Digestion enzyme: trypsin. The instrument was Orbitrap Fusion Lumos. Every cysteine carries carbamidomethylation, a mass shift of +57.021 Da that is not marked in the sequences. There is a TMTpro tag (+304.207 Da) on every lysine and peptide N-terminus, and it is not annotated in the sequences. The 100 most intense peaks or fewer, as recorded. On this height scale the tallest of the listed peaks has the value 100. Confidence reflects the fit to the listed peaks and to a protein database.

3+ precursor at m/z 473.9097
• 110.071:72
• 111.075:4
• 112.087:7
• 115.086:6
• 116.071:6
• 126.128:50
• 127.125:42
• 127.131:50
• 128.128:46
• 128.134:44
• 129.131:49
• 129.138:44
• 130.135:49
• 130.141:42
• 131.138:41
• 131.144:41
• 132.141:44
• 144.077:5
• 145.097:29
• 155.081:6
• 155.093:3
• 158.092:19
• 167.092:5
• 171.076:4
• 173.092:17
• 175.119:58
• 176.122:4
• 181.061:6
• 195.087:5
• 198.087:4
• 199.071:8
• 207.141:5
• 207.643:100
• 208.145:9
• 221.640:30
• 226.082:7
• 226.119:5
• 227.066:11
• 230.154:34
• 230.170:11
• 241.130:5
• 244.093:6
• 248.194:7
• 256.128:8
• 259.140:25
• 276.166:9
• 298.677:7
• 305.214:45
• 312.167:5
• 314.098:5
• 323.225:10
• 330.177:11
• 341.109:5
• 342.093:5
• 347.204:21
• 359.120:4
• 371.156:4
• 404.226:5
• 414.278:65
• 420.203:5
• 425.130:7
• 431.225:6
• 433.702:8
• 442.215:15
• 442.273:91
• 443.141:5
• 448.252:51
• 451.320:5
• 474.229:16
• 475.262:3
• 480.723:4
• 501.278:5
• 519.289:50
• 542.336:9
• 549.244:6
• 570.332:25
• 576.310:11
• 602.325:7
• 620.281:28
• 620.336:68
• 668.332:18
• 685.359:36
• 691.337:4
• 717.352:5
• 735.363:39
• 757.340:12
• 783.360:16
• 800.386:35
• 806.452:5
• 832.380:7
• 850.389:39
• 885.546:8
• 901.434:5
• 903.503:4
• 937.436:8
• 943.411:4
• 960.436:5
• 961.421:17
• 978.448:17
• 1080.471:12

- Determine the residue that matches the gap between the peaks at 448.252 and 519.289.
  The two peaks differ by 71.037; this matches alanine (A), residue mass 71.037.

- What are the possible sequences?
  HQDDTATATR (0.99)

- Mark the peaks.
  - b1, 442.273
- imm(H), 110.071
- y6, 620.336
- a1, 414.278
- y1, 175.119
- y4, 448.252
- tag reporter, 126.128
- tag reporter, 127.131
- y5, 519.289
- tag reporter, 129.131
- tag reporter, 130.135
- tag reporter, 128.128
- whole tag, 305.214
- tag reporter, 129.138
- tag reporter, 128.134
- tag reporter, 132.141
- tag reporter, 130.141
- tag reporter, 127.125
- tag reporter, 131.144
- tag reporter, 131.138
- y8, 850.389
- y7, 735.363
- b3, 685.359
- b4, 800.386
- b1++, 221.640
- internal TA-CO, 145.097
- b2, 570.332
- y2-NH3, 259.140
- y3, 347.204
- y1-NH3, 158.092
- b3-NH3, 668.332
- internal TA, 173.092
- y9-NH3, 961.421
- y9, 978.448
- b4-NH3, 783.360
- b5-H2O++, 442.215
- y3-NH3, 330.177
- a2, 542.336
- y2, 276.166
- y8-H2O, 832.380
- y6-H2O, 602.325
- imm(R-NH3), 112.087
- internal QD, 244.093
- internal TA-H2O, 155.081
- y4-NH3, 431.225
- y5-H2O, 501.278
- y7-H2O, 717.352
- y9-H2O, 960.436
- b5, 901.434
- y9-H2O++, 480.723
- imm(H) iso1, 111.075
- y1 iso1, 176.122
- internal QDD, 359.120

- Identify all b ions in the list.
  b1, b2, b3, b4 and b5.

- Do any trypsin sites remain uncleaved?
  Count: 0.

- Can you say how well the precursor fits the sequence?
  Using the theoretical m/z of 473.9098, one obtains an error of -0.1 ppm.